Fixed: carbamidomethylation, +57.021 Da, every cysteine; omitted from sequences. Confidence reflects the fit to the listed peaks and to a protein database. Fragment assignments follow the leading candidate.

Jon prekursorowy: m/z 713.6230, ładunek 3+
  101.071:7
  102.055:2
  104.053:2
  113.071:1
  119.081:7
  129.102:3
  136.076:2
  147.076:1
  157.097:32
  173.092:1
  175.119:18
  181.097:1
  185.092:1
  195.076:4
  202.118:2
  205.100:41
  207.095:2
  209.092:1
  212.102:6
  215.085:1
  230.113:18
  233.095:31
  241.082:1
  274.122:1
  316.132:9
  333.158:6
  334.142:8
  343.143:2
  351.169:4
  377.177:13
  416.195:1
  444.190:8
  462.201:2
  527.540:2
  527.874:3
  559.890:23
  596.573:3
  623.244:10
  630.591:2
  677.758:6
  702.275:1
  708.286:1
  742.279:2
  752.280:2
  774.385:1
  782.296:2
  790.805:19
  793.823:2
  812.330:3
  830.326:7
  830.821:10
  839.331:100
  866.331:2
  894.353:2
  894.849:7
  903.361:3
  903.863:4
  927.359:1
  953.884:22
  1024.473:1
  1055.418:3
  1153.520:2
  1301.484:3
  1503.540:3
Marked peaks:
175.119 → y1 +R
377.177 → y3 +SD
623.244 → y5 +MD
866.331 → y7 +QD
677.758 → y11²⁺
742.279 → y12²⁺ +E
790.805 → y13²⁺ +P
839.331 → y14²⁺ +P
903.361 → y15²⁺ +Q
953.884 → y16²⁺ +T
233.095 → b2 +TM
334.142 → b3 +T
462.201 → b4 +Q
782.296 → y13-NH3²⁺
830.326 → y14-H2O²⁺
830.821 → y14-NH3²⁺
894.353 → y15-H2O²⁺
894.849 → y15-NH3²⁺
215.085 → b2-H2O
316.132 → b3-H2O
444.190 → b4-H2O
205.100 → a2
202.118 → int. TQ-CO
212.102 → int. TQ-H2O
230.113 → int. TQ
101.071 → Q immonium
102.055 → E immonium
104.053 → M immonium
903.863 → y15²⁺ M+1
Likeliest peptide: TMTQPPEGCRDQDMDSDR
Confidence: firm, 99%
Modified residues: only the fixed ones
Chemical formula: C81H131N27O35S3
Theoretical neutral mass: 2137.8463 Da
Precursor mass error: +0.4 ppm
Intensity explained: 74%
Protein: G patch domain-containing protein 2 (GPATCH2, Q9NW75)
Location: 180-197
Species: Homo sapiens
Neutral mass: 2137.847 Da
Residues whose order the peaks leave open: T1-M2, G8-D11, Q12-D13, M14-D15, S16-D17

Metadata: Sample source (organism): Homo sapiens. The sample: method: strong cation exchange fractionation; extract: strong cation exchange peptide fraction; fraction: SCX fraction 3. Protease for the digest: trypsin. These are HCD spectra.